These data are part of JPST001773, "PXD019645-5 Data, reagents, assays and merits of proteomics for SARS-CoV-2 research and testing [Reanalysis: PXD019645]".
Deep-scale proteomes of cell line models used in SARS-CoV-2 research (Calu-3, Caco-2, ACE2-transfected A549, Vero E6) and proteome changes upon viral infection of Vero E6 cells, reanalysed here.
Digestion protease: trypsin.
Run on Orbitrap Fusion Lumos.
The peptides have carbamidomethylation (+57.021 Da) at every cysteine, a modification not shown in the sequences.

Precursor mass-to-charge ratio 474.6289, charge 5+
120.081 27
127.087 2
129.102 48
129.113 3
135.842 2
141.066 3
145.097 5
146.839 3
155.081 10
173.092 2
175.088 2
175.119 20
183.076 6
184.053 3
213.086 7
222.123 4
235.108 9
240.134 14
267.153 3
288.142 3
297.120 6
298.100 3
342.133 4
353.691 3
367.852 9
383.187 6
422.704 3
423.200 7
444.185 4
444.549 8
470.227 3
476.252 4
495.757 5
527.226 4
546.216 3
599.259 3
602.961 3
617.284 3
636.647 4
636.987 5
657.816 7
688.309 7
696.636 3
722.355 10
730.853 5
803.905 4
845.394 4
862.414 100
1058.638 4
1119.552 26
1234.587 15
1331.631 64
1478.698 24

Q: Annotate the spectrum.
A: {"175.119": "y1", "383.187": "y6²⁺", "862.414": "y7", "288.142": "y7³⁺", "495.757": "y8²⁺", "1119.552": "y9", "1234.587": "y10", "1331.631": "y11", "444.549": "y11³⁺", "1478.698": "y12", "803.905": "y13²⁺", "602.961": "y15³⁺", "636.647": "y16³⁺", "845.394": "y7-NH3", "422.704": "y7-H2O²⁺", "423.200": "y7-NH3²⁺", "657.816": "y11-NH3²⁺", "730.853": "y12-H2O²⁺", "183.076": "b2-NH3", "297.120": "b3-H2O", "298.100": "b3-NH3", "444.185": "b4-H2O", "546.216": "b5-NH3", "617.284": "b11-NH3²⁺", "127.087": "PG-CO internal", "145.097": "TA-CO internal", "155.081": "PG internal", "173.092": "TA internal", "213.086": "PD internal", "470.227": "PDEK internal", "476.252": "AEKF internal", "120.081": "imm. F", "129.113": "imm. R", "636.987": "y16³⁺ M+1"}

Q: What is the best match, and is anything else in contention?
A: QADFTAEKFPDEKPGDRFDR 0.99